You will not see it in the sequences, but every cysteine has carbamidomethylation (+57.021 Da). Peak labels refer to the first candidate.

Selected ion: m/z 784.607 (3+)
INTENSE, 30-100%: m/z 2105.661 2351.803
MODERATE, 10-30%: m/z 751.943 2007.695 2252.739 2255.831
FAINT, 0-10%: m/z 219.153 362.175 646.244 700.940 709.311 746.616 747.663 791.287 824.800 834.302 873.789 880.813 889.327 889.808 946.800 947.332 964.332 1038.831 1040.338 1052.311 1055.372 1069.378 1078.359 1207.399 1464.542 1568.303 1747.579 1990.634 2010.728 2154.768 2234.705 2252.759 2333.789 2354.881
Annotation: 834.302 = y6; 1078.359 = y8; 1207.399 = y9; 1464.542 = y11; 873.789 = y13^2+; 1990.634 = y15; 2105.661 = y16; 2252.739 = y17; 362.175 = b3; 1038.831 = b16^2+; 824.800 = y13-98^2+; 889.327 = y14-98^2+; 2007.695 = y16-98; 2154.768 = y17-98; 2234.705 = y17-18; 646.244 = b11-98^2+; 219.153 = a2; 751.943 = p-98^3+; 2351.803 = p
Interpretation: VFDDES[Phospho]DEKEDEEY[Phospho]ADEK
Probability: 99%
Could also be: -
Mods: phosphorylation on S6 and phosphorylation on Y14
Chemical formula: C91H132N20O49P2
Share of listed intensity explained: 80%
Bond coverage: 9 of 17
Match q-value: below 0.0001
From protein: 17S U2 SnRNP complex component HTATSF1 (HTATSF1, O43719)
Residues: 637-654
Taxon: Homo sapiens
Precursor neutral mass: 2350.799 Da
Stretches of unproven order: D4-E5, S6-D7, E8-K9, D11-E12, E13-D16, E17-K18

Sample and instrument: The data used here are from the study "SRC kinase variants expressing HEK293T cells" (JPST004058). Species: Homo sapiens. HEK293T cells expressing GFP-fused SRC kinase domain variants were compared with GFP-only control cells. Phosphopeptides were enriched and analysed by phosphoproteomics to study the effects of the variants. Recorded for this sample: strain: HEK293T; material: cell lysate; extract: TiO2 phosphopeptide enrichment. Digestion of the proteins employed trypsin.